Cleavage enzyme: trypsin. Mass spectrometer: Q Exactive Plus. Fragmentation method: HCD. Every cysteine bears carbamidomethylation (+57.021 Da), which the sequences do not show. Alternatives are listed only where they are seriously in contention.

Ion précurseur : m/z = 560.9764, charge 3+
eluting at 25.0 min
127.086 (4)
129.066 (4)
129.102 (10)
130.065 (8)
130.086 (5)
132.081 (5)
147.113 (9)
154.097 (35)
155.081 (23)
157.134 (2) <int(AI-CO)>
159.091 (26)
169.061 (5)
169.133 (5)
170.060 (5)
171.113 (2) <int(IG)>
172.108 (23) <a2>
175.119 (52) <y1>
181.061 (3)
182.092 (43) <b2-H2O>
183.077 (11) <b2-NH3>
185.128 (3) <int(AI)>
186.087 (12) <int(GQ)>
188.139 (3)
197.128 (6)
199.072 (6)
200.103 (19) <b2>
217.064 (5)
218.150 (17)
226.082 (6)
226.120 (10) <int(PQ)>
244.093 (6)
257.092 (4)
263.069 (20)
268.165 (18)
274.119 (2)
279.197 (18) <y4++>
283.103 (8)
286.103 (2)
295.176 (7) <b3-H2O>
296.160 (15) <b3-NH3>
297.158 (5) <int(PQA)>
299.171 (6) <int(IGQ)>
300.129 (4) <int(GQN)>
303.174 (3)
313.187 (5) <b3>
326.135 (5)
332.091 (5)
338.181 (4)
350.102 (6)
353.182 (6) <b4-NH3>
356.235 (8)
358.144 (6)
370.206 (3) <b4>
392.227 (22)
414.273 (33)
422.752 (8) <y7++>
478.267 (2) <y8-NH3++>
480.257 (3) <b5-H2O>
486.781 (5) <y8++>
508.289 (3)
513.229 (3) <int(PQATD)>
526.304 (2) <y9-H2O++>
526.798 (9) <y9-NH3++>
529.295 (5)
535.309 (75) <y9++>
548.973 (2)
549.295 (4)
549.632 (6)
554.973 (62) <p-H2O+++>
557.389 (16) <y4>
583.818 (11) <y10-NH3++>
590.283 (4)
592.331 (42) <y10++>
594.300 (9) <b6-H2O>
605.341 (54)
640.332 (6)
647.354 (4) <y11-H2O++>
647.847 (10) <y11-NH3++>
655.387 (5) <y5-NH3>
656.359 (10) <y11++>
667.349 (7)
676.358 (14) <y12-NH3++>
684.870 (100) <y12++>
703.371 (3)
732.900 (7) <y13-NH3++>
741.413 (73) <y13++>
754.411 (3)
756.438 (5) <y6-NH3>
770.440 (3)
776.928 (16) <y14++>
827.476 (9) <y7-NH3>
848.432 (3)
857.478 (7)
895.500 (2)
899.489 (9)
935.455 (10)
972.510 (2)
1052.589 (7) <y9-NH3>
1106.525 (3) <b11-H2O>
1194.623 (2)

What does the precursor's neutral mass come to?
1679.907 Da, obtained as 3 × (m/z − 1.00728).

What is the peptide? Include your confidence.
1) QAIGQNPQATDLIRR (0.99)